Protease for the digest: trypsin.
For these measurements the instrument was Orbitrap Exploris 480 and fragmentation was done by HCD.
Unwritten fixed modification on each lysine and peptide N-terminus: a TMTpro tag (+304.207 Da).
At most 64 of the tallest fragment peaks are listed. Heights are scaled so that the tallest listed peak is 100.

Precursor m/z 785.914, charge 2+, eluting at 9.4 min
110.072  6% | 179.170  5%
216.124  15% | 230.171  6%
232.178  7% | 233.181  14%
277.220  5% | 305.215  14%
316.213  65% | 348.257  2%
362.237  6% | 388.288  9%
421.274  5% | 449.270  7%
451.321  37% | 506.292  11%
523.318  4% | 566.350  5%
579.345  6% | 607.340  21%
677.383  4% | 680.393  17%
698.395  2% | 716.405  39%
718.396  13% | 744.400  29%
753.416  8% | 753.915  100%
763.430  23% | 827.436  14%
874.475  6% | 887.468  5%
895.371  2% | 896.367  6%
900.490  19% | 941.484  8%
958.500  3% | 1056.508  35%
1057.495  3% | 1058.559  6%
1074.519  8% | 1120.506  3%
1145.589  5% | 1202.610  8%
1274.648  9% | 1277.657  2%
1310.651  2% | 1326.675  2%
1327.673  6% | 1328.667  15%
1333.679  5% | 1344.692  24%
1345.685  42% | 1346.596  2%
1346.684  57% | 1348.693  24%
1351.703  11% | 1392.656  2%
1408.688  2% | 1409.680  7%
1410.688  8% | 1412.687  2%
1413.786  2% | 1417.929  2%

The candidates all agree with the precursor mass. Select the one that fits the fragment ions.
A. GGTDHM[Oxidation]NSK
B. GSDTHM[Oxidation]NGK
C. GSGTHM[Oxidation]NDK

Select C (GSGTHM[Oxidation]NDK). Matches (b and y ions) = 3 for A, 4 for B and 10 for C.

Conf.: confident, 99%
Fragment assignments: {"y1": 451.321, "y2": 566.350, "y3": 680.393, "y4": 827.436, "b1": 362.237, "b2": 449.270, "b3": 506.292, "b4": 607.340, "b5": 744.400, "b8": 1120.506, "y4-CH4SO": 763.430, "y5-CH4SO": 900.490, "y7-CH4SO": 1058.559, "y8-CH4SO": 1145.589, "b7-CH4SO": 941.484, "b8-CH4SO": 1056.508, "a2": 421.274, "a4": 579.345, "a5": 716.405, "precursor-CH4SO++": 753.915, "immonium H": 110.072, "tag ion": 305.215}